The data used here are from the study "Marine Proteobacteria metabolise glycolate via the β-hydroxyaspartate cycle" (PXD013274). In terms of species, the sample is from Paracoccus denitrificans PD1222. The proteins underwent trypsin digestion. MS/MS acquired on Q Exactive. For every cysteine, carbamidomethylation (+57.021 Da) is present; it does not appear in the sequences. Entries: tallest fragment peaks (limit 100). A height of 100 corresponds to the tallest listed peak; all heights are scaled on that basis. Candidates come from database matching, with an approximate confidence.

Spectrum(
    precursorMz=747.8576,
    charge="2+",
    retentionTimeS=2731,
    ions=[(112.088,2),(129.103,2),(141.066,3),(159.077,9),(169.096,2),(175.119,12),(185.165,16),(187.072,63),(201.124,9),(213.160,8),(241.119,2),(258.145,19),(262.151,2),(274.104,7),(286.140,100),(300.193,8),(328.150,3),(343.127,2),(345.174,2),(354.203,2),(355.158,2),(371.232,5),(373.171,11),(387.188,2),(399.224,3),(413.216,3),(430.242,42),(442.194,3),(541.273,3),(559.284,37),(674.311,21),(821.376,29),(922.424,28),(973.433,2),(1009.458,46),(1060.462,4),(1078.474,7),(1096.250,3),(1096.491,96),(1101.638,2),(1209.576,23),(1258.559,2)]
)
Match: GEVISSTFDEPASR
How sure: near certain
Formula: C63H99N17O25 | Monoisotopic mass: 1493.6998 Da | Bonds covered: 11 of 13 | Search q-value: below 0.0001 | From protein: Transcription termination factor Rho (rho, A1AXX5) | Protein positions: 241-254 | Protein's organism: Paracoccus denitrificans
Annotated peaks: y1 (175.119), y2 (262.151), y4 (430.242), y5 (559.284), y6 (674.311), y7 (821.376), y8 (922.424), y9 (1009.458), y10 (1096.491), y11 (1209.576), b2 (187.072), b3 (286.140), b4 (399.224), y4-NH3 (413.216), y5-H2O (541.273), y10-H2O (1078.474), a2 (159.077), a3 (258.145), a4 (371.232), int(PA) (169.096), int(VI-CO) (185.165), int(IS) (201.124), int(VI) (213.160), int(VIS) (300.193), imm. R-NH3 (112.088)